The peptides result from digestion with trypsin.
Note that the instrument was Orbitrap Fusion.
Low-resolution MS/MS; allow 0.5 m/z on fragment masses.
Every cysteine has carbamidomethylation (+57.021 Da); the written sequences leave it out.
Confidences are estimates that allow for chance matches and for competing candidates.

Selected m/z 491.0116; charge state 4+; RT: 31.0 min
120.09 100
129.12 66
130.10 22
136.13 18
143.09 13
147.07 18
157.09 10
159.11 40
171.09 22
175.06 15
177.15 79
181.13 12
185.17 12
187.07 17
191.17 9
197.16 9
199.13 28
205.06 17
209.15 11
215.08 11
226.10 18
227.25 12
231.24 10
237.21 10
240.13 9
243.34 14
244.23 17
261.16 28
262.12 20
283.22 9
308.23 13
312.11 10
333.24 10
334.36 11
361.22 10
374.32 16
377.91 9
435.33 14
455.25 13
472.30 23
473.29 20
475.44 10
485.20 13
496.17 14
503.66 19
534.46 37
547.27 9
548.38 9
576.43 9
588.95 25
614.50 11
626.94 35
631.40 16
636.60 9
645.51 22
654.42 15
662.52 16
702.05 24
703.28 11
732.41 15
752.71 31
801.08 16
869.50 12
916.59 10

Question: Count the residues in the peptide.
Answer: 18 residues long.

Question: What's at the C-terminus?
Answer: K = lysine.

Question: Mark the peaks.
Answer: imm(F) (120.09), a2 (177.15), y1-18 (129.12), y14^3 (534.46), y13^2 (752.71), y2 (261.16), y10^2 (588.95), y12^2 (702.05), y11^2 (645.51), y1 (147.07), b2-18 (187.07), b2 (205.06), y14^2 (801.08), y3 (374.32), y6 (732.41), b7-18 (654.42), y7 (869.50), b4 (361.22)

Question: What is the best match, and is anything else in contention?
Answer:
1) GFGVPTLIAVHHENDINK, probability 99%

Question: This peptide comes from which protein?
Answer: Ketol-acid reductoisomerase (NADP(+)) (ilvC, P57655), residues 167 to 184.

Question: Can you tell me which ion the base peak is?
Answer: The ion at m/z 120.09 is imm(F), corresponding to the immonium ion of phenylalanine.

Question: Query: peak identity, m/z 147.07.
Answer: The identity of the m/z 147.07 peak is y1: the last residue (K), charge 1+.

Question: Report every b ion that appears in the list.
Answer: b2 and b4.